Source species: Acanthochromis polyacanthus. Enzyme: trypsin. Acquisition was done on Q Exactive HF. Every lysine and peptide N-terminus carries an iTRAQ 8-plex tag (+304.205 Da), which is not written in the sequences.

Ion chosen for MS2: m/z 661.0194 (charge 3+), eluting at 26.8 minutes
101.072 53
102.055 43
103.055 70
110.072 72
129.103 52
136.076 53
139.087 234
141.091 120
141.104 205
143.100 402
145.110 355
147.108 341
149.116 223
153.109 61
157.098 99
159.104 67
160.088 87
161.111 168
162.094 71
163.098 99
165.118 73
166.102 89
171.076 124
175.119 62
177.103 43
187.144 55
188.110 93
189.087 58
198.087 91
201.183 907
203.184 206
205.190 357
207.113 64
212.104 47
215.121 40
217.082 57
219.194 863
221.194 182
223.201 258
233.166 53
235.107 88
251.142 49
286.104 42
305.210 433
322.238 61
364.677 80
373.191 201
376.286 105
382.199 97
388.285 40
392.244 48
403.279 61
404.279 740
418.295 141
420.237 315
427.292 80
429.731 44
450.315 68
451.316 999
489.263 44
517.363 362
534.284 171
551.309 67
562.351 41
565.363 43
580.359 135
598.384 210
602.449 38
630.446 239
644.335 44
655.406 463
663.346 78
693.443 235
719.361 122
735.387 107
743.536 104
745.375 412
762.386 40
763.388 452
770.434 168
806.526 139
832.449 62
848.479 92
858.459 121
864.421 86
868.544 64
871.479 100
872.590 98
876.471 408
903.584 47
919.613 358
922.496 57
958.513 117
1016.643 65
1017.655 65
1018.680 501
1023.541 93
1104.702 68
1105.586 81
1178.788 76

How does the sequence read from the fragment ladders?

Taking the precursor at m/z 661.0194 with its charge of 3+, we get a neutral mass of 1980.036 Da.

y ions in order from the C-terminus, measured from water plus a proton (19.018):
y1 451.316: +432.298 = K(+304.21)
y2 598.384: +147.068 = F
y3 655.406: +57.022 = G
y4 770.434: +115.028 = D
y5 871.479: +101.045 = T
y6 958.513: +87.034 = S
y7 1105.586: +147.073 = F
From the last y ion up to MH+: 875.46 = unidentified residues

In the b series, reading runs from the N-terminus and begins at a proton (1.007):
b1 420.237: +419.230 = D with the terminal +304.21
b2 534.284: +114.047 = N
b4 763.388: +229.104 = a mass that would fit Q + T
b5 876.471: +113.083 = L/I
b6 1023.541: +147.070 = F

What the steps support is DN[229.104 Da]LFSTDGFK; they leave the rest open. L is written for L/I.

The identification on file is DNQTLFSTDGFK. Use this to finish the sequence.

QT accounts for the 229.104 gap (calc. 229.106).
Total: 1980.041 Da calculated, 1980.036 Da from the precursor.

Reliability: very high, 99%
Peaks accounted for: y1 +K (451.316); y2 +F (598.384); y3 +G (655.406); y4 +D (770.434); y5 +T (871.479); y6 +S (958.513); y7 +F (1105.586); b1 +D (420.237); b2 +N (534.284); b4 +QT (763.388); b5 +L (876.471); b6 +F (1023.541); b3-H2O (644.335); b4-H2O (745.375); b5-H2O (858.459); a1 (392.244); a5 (848.479); immonium Q (101.072); intact tag (305.210)